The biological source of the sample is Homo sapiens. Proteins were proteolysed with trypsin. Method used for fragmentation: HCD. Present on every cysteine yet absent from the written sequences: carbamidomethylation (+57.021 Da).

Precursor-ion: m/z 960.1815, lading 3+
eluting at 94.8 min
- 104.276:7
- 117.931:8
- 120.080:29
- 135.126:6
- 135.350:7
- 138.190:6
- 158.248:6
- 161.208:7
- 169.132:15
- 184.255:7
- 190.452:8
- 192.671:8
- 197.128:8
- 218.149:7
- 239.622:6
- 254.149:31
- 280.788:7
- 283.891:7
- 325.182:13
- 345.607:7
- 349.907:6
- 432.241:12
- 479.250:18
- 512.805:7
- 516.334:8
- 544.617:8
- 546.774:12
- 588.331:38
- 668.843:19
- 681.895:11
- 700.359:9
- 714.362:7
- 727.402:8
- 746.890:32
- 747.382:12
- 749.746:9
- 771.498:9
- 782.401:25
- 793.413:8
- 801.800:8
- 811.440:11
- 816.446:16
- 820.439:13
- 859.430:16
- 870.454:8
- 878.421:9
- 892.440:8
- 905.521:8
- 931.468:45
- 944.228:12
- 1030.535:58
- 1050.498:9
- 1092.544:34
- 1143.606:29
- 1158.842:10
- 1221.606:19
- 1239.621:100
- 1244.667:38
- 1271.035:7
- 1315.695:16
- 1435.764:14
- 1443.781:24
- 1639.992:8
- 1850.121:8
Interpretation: [+42.0106]-KLDSLTTSFGFPVGAATLVDEVGVDVAK
Chance of being right: 0.90
Theoretical neutral mass: 2877.5012 Da; Intensity explained: 68%; Cleavages seen: 14 of 27
Peaks accounted for: 120.080 (F immonium); 169.132 (int PV-CO); 197.128 (int PV); 218.149 (y2+); 254.149 (int PVG); 432.241 (y4+); 546.774 (b10++); 588.331 (y6+); 668.843 (b12++); 746.890 (b14++); 782.401 (b15++); 811.440 (y17-H2O++); 816.446 (y8+); 820.439 (y17++); 859.430 (b17-H2O++); 870.454 (b8-H2O+); 931.468 (y9+); 1030.535 (y10+); 1092.544 (b10+); 1143.606 (y11+); 1221.606 (b11-H2O+); 1239.621 (b11+); 1244.667 (y12+); 1315.695 (y13+); 1435.764 (b13+); 1443.781 (y15+)